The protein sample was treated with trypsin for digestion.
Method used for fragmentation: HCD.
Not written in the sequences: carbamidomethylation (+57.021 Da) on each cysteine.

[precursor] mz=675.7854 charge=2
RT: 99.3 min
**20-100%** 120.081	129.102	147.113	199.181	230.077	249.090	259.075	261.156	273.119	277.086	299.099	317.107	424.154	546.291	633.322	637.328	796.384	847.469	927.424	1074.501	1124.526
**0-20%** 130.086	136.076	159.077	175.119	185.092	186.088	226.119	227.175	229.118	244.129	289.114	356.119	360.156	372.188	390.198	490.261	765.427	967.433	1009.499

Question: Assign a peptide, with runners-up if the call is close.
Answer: M(ox)EFMYSGVENK
Confidence: probable, 90%

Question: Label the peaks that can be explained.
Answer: 424.15 = b3; 129.10 = y1-H2O; 277.09 = b2; 796.38 = y7; 927.42 = y8; 633.32 = y6; 147.11 = y1; 249.09 = a2; 1074.50 = y9; 261.16 = y2; 120.08 = Imm-F; 259.08 = b2-H2O; 546.29 = y5; 136.08 = Imm-Y; 130.09 = y1-NH3; 372.19 = y3-H2O; 390.20 = y3; 360.16 = b3-CH4SO; 229.12 = int. VE; 244.13 = y2-NH3